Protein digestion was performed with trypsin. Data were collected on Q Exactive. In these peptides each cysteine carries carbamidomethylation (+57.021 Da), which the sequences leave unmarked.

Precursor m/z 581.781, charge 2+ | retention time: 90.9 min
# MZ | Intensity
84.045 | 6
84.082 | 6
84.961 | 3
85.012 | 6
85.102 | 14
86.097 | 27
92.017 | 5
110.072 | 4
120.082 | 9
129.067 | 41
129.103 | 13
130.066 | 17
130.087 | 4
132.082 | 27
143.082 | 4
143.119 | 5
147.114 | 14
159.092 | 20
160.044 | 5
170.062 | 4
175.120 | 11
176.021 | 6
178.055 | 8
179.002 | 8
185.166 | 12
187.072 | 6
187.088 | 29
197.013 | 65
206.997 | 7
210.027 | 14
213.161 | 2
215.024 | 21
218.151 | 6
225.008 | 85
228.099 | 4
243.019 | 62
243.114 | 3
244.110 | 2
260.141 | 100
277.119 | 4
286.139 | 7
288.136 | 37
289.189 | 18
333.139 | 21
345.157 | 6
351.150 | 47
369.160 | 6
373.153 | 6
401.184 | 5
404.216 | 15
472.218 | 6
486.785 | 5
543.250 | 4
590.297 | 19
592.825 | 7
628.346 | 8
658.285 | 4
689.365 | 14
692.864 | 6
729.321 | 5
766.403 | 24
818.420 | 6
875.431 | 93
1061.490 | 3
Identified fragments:
y1	147.11
y2	218.15
y3	289.19
y4	404.22
y5	590.30
y6	689.37
y8	875.43
b2	288.14
b3	345.16
y1-18	129.10
y1-17	130.09
a2	260.14
int(GEV)	286.14
int(WGE)	373.15
int(VWD)	401.18
int(WGEV)	472.22
imm(E-18)	84.05
imm(K-17)	84.08
imm(W)	159.09
Putative IDs:
1) TWGEVWDAAK (0.99)
Molecular formula: C54H75N13O16; Intensity explained: 37%; Bonds covered: 8 of 9; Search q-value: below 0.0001; Observed mass: 1161.547 Da; Order not fixed by the main ion series: T1-W2